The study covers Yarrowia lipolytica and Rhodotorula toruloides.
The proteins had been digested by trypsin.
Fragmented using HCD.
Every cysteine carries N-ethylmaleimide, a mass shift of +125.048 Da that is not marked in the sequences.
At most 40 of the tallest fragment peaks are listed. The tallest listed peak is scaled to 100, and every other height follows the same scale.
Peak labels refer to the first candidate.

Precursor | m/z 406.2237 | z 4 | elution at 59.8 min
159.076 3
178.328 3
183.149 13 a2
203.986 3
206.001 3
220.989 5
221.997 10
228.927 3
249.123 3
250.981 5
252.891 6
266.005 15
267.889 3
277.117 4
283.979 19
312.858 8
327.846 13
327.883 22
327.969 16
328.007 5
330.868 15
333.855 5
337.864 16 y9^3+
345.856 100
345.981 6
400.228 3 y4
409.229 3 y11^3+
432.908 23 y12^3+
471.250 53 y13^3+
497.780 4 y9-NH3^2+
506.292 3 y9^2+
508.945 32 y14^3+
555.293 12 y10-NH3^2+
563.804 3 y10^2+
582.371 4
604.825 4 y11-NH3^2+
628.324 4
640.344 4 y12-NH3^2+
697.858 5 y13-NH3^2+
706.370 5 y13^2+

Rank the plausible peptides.
#1 PIDAVDTTRPRPAGR [99%]

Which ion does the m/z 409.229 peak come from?
The peak at m/z 409.229 is the ion y11^3+, which here means the last 11 residues (VDTTRPRPAGR), charge 3+.

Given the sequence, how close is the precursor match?
Computed m/z 406.2247, giving -2.4 ppm error.

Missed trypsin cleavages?
None were missed.